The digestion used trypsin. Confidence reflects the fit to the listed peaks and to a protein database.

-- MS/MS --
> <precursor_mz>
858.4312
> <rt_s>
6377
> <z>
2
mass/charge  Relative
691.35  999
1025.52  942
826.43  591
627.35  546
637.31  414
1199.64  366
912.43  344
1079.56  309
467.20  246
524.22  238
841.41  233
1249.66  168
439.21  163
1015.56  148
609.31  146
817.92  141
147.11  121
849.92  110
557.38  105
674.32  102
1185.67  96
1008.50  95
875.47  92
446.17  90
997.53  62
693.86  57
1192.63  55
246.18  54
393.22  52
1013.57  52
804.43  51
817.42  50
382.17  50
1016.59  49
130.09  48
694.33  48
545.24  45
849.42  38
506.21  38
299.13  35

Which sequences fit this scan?
TGGNHGIGFAIPSNM(+15.99)VK [99%]

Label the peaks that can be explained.
y1-NH3 at 130.09, y1 at 147.11, y2 at 246.18, PSN internal at 299.13, y3 at 393.22, a5 at 439.21, PSNM(+15.99) internal at 446.17, b5 at 467.20, b6-H2O at 506.21, b6 at 524.22, PSNM(+15.99)V internal at 545.24, a7 at 609.31, y6-CH4SO at 627.35, b7 at 637.31, y6-NH3 at 674.32, y6 at 691.35, y13^2 at 693.86, b8 at 694.33, y7 at 804.43, precursor-CH4SO^2 at 826.43, b9 at 841.41, precursor-H2O^2 at 849.42, precursor-NH3^2 at 849.92, y8 at 875.47, b10 at 912.43, a11 at 997.53, b11-NH3 at 1008.50, y10-CH4SO at 1015.56, b11 at 1025.52, y10 at 1079.56, y12-CH4SO at 1185.67, y11 at 1192.63, y12 at 1249.66

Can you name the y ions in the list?
y1, y2, y3, y6, y7, y8, y10, y11, y12 and y13.

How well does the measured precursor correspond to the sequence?
The calculated m/z comes out at 858.4303, for an error of +1.0 ppm.